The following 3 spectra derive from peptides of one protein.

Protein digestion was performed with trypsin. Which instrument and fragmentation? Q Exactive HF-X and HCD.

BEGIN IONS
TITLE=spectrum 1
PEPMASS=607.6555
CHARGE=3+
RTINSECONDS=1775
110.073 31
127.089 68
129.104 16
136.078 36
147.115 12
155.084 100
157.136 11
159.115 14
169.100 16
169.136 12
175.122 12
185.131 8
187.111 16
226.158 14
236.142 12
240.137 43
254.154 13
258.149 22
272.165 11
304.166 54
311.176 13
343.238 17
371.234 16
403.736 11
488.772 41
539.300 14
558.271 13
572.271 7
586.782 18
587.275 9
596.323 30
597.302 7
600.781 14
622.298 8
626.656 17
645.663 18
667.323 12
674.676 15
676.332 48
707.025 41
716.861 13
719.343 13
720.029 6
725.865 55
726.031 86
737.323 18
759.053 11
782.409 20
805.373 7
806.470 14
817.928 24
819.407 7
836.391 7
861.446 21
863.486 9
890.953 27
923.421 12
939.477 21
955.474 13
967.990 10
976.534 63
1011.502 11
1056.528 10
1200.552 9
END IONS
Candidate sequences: {"VSAIVGTHTHVQTADER": "99%"}
Assigned peaks:
110.073 → imm H
159.115 → a2
169.100 → b2-H2O
175.122 → y1
187.111 → b2
240.137 → b3-H2O
254.154 → internal-SAI-H2O
258.149 → b3
272.165 → internal-SAI
304.166 → y2
343.238 → a4
371.234 → b4
667.323 → y12-H2O²⁺
676.332 → y12²⁺
716.861 → y13-H2O²⁺
719.343 → y6
725.865 → y13²⁺
782.409 → y14²⁺
817.928 → y15²⁺
861.446 → y16²⁺
955.474 → y8
1056.528 → y9

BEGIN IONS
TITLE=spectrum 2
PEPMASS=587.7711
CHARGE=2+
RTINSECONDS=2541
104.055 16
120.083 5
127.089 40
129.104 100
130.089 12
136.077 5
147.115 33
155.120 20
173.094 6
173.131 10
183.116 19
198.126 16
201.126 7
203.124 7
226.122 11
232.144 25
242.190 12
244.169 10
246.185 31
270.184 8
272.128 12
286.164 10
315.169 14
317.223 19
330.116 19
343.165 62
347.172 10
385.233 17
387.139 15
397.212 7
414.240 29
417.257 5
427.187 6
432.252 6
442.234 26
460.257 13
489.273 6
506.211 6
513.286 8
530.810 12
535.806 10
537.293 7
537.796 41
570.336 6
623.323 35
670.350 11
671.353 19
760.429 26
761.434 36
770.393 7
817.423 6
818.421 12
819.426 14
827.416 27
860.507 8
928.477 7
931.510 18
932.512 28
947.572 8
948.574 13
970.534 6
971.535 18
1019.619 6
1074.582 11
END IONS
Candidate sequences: {"EAM(ox)GFYLDGR": "99%"}
Assigned peaks:
104.055 → imm M
120.083 → imm F
136.077 → imm Y
173.094 → a2
232.144 → y2
330.116 → b3-H2O
347.172 → y3
387.139 → b4-H2O
460.257 → y4
623.323 → y5
770.393 → y6
827.416 → y7

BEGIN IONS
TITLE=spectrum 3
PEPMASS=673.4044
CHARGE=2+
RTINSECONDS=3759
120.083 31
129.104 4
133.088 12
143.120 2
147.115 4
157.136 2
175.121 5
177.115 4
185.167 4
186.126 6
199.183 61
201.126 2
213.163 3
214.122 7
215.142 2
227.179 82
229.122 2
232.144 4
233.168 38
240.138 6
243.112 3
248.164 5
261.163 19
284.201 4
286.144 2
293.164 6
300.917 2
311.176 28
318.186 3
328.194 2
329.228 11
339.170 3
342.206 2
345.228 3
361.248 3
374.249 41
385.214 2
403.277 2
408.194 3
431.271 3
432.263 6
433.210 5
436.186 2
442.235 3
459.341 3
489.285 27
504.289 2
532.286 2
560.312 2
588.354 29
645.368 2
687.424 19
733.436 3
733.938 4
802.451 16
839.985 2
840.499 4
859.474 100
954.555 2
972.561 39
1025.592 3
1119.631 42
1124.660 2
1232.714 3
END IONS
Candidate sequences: {"ILFIGDVVGSLGR": "99%"}
Assigned peaks:
120.083 → imm F
175.121 → y1
199.183 → a2
201.126 → internal-SL
227.179 → b2
232.144 → y2
233.168 → internal-LF-CO
261.163 → internal-LF
286.144 → internal-IGD
318.186 → internal-FIG
345.228 → y3
374.249 → b3
385.214 → internal-IGDV
431.271 → internal-LFIG
432.263 → y4
489.285 → y5
588.354 → y6
687.424 → y7
802.451 → y8
859.474 → y9
954.555 → y10-H2O
972.561 → y10
1119.631 → y11
1232.714 → y12

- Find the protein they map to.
  2'3' and 3'5' cyclic nucleotide monophosphates phosphodiesterase involved in biofilm formation (pdeB, A0A1D2KHD5, Brochothrix thermosphacta).

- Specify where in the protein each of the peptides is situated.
  ILFIGDVVGSLGR (3-15), EAMGFYLDGR (158-167), VSAIVGTHTHVQTADER (168-184).

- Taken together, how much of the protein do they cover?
  Of 266 residues, they cover 40 (15%).